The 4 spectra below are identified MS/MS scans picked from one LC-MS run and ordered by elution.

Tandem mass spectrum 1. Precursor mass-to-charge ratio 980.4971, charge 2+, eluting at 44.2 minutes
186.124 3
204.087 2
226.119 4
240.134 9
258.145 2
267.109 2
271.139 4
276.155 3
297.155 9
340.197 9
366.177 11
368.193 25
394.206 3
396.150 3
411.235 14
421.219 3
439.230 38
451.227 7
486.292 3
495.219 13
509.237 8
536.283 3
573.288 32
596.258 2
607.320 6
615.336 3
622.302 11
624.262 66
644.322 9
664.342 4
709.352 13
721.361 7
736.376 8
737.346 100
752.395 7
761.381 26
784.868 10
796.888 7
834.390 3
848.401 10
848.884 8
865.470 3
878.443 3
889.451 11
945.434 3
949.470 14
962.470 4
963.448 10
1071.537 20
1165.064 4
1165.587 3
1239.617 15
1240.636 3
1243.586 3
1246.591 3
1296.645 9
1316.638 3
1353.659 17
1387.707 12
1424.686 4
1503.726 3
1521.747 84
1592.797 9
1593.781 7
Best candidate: PAAGAAPAGGPAPSTAAAPAEEK - confident, 99%
Species: Homo sapiens
Annotated peaks: y2+ 276.155 | y5+ 573.288 | y6+ 644.322 | y11+ 1071.537 | y13+ 1239.617 | y14+ 1296.645 | y15+ 1353.659 | y16+ 1424.686 | y17+ 1521.747 | y17++ 761.381 | y18+ 1592.797 | b3+ 240.134 | b4+ 297.155 | b5+ 368.193 | b6+ 439.230 | b7+ 536.283 | b8+ 607.320 | b9+ 664.342 | b10+ 721.361 | b12+ 889.451 | b18+ 1387.707 | y2-H2O+ 258.145 | y17-H2O+ 1503.726 | b6-H2O+ 421.219 | a5+ 340.197 | a6+ 411.235 | internal PAG 226.119 | internal AAGA 271.139 | internal PAGGPA 451.227

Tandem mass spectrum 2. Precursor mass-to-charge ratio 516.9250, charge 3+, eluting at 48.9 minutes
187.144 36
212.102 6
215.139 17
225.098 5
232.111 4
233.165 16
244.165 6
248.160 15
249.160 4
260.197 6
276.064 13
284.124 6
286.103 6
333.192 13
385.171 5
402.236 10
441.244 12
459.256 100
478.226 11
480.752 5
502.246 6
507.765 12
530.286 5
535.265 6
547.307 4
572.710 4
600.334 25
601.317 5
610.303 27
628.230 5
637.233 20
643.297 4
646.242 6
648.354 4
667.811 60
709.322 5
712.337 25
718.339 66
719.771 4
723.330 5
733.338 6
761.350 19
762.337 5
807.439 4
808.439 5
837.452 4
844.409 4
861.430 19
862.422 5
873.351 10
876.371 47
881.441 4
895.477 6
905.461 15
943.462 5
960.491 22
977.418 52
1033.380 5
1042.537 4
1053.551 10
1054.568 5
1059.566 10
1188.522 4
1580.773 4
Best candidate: LTDC[Carbamidomethyl]VVMRDPNTK - confident, 99%
Annotated peaks: y2+ 248.160 | y4+ 459.256 | y7+ 861.430 | y8+ 960.491 | y8++ 480.752 | y9+ 1059.566 | y9++ 530.286 | y10++ 610.303 | y11++ 667.811 | y12++ 718.339 | b2+ 215.139 | y4-H2O+ 441.244 | y7-NH3+ 844.409 | y8-NH3+ 943.462 | y9-NH3+ 1042.537 | y12-H2O++ 709.322 | a2+ 187.144 | internal PN 212.102 | internal DC[Carbamidomethyl] 276.064 | internal VMRD 502.246

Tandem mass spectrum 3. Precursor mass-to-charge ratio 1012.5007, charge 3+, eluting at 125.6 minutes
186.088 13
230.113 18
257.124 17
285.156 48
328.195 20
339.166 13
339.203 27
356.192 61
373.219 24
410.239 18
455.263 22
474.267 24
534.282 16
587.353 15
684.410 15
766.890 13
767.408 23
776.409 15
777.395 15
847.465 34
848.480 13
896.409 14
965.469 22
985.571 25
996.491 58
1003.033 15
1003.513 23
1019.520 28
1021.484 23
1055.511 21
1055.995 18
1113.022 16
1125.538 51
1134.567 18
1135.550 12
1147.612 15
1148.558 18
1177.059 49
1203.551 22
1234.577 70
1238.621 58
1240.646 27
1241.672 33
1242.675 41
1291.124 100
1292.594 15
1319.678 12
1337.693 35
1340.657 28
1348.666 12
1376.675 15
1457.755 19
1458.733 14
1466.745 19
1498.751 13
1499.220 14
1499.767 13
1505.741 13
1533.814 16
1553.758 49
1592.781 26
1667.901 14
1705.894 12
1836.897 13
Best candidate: VANAVLDGADC[Carbamidomethyl]IMLSGETAKGDYPLEAVR - confident, 99%
Species: Homo sapiens
Annotated peaks: y4+ 474.267 | y5+ 587.353 | y6+ 684.410 | y7+ 847.465 | y9+ 1019.520 | y10+ 1147.612 | y12+ 1319.678 | y14+ 1505.741 | y15+ 1592.781 | y16+ 1705.894 | y17+ 1836.897 | y19++ 1055.511 | y20++ 1113.022 | y21++ 1148.558 | y22++ 1177.059 | y23++ 1234.577 | y24++ 1291.124 | y25++ 1340.657 | b3+ 285.156 | b4+ 356.192 | b5+ 455.263 | y3-NH3+ 328.195 | b4-NH3+ 339.166 | internal AN 186.088 | internal ANA 257.124

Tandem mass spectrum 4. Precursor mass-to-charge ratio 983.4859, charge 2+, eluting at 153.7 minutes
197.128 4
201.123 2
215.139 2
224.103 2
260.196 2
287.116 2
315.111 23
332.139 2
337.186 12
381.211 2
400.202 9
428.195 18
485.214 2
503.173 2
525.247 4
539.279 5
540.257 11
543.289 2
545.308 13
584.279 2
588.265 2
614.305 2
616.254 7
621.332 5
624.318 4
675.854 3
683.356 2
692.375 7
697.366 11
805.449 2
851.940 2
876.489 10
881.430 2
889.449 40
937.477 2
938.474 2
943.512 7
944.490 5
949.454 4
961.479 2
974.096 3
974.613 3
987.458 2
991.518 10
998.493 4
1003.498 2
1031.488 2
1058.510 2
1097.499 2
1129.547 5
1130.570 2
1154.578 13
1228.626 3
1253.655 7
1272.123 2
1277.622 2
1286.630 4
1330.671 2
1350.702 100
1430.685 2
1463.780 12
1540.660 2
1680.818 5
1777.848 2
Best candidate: GMPGC[Carbamidomethyl]LPVYDALAGEFIR - confident, 99%
Species: Homo sapiens
Annotated peaks: y5+ 621.332 | y6+ 692.375 | y7+ 805.449 | y8+ 876.489 | y9+ 991.518 | y10+ 1154.578 | y11+ 1253.655 | y12+ 1350.702 | y12++ 675.854 | y13+ 1463.780 | y15+ 1680.818 | y16++ 889.449 | b5+ 503.173 | b6+ 616.254 | a6+ 588.265 | internal PV 197.128 | internal PGC[Carbamidomethyl] 315.111 | internal PGC[Carbamidomethyl]L 428.195 | internal PGC[Carbamidomethyl]LP 525.247 | internal PGC[Carbamidomethyl]LPV 624.318

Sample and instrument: Origin (species): Homo sapiens. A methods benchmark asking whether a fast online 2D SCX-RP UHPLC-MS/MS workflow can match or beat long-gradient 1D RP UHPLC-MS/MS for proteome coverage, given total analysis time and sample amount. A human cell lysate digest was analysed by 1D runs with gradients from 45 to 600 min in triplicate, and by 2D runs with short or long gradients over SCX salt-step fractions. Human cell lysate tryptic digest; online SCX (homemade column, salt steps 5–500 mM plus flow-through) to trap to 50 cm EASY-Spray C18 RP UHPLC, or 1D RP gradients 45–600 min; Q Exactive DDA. Conditions of this sample: run type: fraction series; material: cell lysate tryptic digest; method: 2D SCX-RP UHPLC-MS/MS, long gradients; fraction: SCX 50 mM salt step. The method of fragmentation was HCD.